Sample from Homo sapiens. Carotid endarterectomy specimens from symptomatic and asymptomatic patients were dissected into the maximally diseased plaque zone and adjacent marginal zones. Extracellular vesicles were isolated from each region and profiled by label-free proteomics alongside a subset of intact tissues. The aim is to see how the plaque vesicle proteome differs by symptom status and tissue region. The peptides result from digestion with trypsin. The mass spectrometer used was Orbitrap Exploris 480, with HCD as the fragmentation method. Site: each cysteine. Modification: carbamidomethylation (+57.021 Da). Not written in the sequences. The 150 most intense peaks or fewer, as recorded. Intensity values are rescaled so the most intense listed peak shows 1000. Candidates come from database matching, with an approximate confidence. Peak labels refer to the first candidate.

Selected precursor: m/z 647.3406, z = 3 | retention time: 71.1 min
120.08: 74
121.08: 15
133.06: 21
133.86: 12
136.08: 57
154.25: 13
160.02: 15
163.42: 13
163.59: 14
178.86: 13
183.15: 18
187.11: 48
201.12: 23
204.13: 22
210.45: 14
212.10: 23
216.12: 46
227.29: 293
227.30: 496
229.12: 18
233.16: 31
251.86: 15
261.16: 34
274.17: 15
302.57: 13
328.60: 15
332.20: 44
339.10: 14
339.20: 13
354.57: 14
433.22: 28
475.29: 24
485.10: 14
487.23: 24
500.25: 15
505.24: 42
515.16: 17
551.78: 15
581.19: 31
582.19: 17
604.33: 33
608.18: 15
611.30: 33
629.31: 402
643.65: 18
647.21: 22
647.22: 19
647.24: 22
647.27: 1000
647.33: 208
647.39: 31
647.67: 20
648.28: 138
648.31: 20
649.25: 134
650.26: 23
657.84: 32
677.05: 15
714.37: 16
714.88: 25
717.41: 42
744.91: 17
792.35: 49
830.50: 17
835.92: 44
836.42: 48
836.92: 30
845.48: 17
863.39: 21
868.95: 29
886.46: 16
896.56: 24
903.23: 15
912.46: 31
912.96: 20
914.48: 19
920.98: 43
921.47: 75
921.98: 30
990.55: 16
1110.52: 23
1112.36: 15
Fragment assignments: no ion series assigned
Possible sequences: no peptide assigned